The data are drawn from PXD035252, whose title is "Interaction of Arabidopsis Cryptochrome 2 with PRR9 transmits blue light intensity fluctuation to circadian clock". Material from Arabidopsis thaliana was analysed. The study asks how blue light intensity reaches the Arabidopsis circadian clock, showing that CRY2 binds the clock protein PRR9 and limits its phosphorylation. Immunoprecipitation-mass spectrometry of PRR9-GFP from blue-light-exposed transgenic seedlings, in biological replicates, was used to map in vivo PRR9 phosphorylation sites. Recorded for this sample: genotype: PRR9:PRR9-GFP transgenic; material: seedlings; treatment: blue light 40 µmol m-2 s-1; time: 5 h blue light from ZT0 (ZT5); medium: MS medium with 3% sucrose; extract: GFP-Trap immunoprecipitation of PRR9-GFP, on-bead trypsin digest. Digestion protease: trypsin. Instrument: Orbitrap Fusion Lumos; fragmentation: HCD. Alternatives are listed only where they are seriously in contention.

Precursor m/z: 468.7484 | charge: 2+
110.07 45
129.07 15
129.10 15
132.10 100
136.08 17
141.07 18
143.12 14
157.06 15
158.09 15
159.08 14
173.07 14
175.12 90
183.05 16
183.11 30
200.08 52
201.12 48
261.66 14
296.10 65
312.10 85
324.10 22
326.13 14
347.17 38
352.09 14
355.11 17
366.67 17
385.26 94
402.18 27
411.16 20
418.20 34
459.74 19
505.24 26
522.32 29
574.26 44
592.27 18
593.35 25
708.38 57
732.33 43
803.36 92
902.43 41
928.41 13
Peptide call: EVDAHPIR
Probability: 90%
Alternatives: none
Molecular formula: C40H65N13O13 | Bonds covered: 5 of 7 | Precursor neutral mass: 935.482 Da
Peak labels:
* 110.07 = H immonium
* 158.09 = y1-NH3
* 175.12 = y1
* 201.12 = a2
* 261.66 = y4(2+)
* 326.13 = b3-H2O
* 385.26 = y3
* 459.74 = precursor-H2O(2+)
* 522.32 = y4
* 593.35 = y5
* 708.38 = y6